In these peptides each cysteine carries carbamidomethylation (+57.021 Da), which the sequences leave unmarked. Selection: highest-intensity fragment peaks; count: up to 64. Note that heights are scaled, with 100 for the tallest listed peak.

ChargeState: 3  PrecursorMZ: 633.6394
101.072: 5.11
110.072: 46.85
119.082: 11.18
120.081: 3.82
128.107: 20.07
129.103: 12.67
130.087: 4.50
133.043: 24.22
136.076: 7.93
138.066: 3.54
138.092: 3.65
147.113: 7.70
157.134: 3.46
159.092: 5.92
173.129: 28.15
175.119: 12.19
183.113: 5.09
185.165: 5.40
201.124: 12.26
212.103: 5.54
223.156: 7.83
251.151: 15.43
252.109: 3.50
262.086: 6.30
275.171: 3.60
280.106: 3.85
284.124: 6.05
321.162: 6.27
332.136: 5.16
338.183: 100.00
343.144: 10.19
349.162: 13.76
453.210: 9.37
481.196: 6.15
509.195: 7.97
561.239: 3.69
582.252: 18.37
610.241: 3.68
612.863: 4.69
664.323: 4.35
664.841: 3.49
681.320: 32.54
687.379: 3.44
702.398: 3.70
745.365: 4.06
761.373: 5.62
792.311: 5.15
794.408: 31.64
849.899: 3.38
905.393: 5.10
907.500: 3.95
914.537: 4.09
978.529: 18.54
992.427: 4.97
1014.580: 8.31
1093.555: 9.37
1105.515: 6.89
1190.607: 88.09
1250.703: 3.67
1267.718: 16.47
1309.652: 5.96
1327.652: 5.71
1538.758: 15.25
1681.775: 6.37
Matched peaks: y1 (175.119) | y2 (338.183) | y3 (453.210) | y4 (582.252) | y5 (681.320) | y6 (794.408) | y8 (978.529) | y9 (1093.555) | y10 (1190.607) | y13 (1538.758) | y14(2+) (849.899) | b2 (201.124) | b9 (992.427) | b10 (1105.515) | y11-H2O (1309.652) | y13-NH3(2+) (761.373) | y14-NH3 (1681.775) | b2-H2O (183.113) | b3-H2O (343.144) | a2 (173.129) | int(PN) (212.103) | int(NH) (252.109) | int(TC) (262.086) | int(PDA) (284.124) | int(PNH) (349.162) | int(CPNH) (509.195) | int(PNHPD) (561.239) | imm H (110.072) | imm C(cam) (133.043) | imm Y (136.076)
Shortlist:
1. VTCPNHPDAILVEDYR (prob. 99%)
PTMs: only the fixed ones
Chemical formula: C82H127N23O27S
Precursor error: -1.5 ppm
Bonds covered: 12 of 15
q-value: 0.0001
Source protein: Transcription initiation factor IIB (GTF2B, Q00403)
Location: 13-28
Organism: Homo sapiens
Residues whose order the peaks leave open: V1-T2, P4-H6

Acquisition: Organism(s): Homo sapiens. Conditions of this sample: strain: MCF7; material: whole cell lysate; extract: affinity pull-down on immobilised UNC0965 (biotinylated UNC0638). enzyme=trypsin. Source instrument: Q Exactive. Where isotope peaks gave a fragment's charge, it was converted to its singly charged m/z.